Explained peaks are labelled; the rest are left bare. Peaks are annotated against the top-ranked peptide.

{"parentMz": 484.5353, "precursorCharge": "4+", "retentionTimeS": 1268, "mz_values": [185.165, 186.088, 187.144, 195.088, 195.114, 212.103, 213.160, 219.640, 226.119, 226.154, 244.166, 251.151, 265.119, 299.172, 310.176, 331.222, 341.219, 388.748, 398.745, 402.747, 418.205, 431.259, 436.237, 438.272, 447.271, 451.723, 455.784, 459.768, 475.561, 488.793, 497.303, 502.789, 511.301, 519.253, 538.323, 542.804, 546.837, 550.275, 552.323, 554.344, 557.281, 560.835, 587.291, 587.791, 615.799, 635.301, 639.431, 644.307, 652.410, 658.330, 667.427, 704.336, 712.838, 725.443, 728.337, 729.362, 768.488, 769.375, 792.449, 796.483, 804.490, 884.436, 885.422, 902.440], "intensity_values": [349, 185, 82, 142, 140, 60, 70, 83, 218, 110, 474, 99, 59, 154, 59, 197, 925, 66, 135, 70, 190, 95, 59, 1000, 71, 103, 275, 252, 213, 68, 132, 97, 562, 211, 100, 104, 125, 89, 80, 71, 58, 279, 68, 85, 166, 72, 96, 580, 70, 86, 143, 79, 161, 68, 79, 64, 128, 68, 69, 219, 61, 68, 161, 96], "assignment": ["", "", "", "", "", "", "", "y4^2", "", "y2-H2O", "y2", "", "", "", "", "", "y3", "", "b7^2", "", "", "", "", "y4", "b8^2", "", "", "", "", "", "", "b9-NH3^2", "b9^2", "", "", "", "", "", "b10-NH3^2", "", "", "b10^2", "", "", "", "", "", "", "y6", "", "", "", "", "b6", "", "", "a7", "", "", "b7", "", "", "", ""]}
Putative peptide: [Carbamidomethyl]-TKGRPKAPQVYTIPPPK
P(correct): 25%
Also possible: TK[Carbamidomethyl]GRPKAPQVYTIPPPK [25%]; TKGRPK[Carbamidomethyl]APQVYTIPPPK [25%]
These differ only in where the modification sits.
Measured neutral mass: 1934.112 Da

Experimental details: Digestion of the proteins employed trypsin. Note that the data were acquired on Q Exactive with HCD fragmentation.